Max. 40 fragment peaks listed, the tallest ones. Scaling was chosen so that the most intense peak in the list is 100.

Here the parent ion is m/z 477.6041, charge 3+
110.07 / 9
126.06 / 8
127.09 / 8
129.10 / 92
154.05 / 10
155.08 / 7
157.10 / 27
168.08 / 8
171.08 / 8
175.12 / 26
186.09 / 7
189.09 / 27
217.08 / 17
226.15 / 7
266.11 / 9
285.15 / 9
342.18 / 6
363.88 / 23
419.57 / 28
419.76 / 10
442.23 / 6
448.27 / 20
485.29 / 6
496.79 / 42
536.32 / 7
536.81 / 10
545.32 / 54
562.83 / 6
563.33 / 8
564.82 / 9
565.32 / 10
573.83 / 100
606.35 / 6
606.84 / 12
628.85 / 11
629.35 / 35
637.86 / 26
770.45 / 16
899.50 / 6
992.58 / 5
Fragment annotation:
175.12 → y1 +R
485.29 → y4 +PGR
419.76 → y8(2+)
448.27 → y9(2+) +G
992.58 → y10 +P
496.79 → y10(2+)
545.32 → y11(2+) +P
573.83 → y12(2+) +G
637.86 → y13(2+) +Q
157.10 → b2 +GV
285.15 → b3 +Q
342.18 → b4 +G
536.81 → y11-NH3(2+)
565.32 → y12-NH3(2+)
629.35 → y13-NH3(2+)
129.10 → a2
127.09 → internal GP-CO
155.08 → internal GP
186.09 → internal QG
226.15 → internal KP
Candidate: GVQGPPGPAGKPGRR, almost certain
Chemical formula: C61H103N23O17; Intensity explained: 68%; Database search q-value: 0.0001; Order not shown by the fragments: G1-V2, P8-K11, P12-R14

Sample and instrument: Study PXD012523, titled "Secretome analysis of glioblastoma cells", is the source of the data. organism=Homo sapiens. The sample: strain: LN308 glioblastoma cell line; material: conditioned medium (secretome); medium: serum-free DMEM; extract: ethanol-precipitated proteins, tryptic digest. The peptides result from digestion with trypsin. Mass spectrometer Q Exactive, fragmentation HCD.